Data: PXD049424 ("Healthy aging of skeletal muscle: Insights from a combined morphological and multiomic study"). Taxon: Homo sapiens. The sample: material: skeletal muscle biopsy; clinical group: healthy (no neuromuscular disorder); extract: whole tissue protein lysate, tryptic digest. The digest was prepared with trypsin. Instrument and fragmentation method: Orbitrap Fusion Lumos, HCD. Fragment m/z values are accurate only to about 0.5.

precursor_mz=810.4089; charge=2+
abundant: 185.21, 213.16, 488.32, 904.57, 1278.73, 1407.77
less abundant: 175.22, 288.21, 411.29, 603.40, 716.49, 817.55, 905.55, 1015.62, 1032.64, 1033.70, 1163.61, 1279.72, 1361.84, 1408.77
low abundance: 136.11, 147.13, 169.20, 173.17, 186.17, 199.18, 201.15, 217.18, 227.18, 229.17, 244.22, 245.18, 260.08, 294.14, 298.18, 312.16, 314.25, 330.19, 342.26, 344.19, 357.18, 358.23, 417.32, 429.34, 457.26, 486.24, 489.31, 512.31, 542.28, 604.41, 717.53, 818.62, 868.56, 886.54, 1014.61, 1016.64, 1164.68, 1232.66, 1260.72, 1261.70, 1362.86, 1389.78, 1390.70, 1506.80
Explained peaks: y1 = 175.22, a2 = 185.21, b2 = 213.16, y2 = 288.21, a3 = 314.25, b3 = 342.26, y3 = 417.32, a4 = 429.34, b4 = 457.26, y4 = 488.32, y4 M+1 = 489.31, y5 = 603.40, y5 M+1 = 604.41, y6 or b6 = 716.49, y7 = 817.55, y7 M+1 = 818.62, y8 = 904.57, y8 M+1 = 905.55, y9-H2O = 1014.61, y9-NH3 = 1015.62, y9-NH3 M+1 = 1016.64, y9 = 1032.64, y9 M+1 = 1033.70, y10 = 1163.61, y10 M+1 = 1164.68, y11-H2O = 1260.72, y11-NH3 = 1261.70, y11 = 1278.73, y11 M+1 = 1279.72, y12-H2O = 1389.78, y12-NH3 = 1390.70, y12 = 1407.77, y12 M+1 = 1408.77, y13 = 1506.80
ID: IVES[Formyl]MQSTLDAEIR
Certainty: 90%
Also possible: -
Mods: formylation on S4
Elemental formula: C67H114N18O26S
Monoisotopic mass: 1618.7872 Da
Precursor error: +9.9 ppm
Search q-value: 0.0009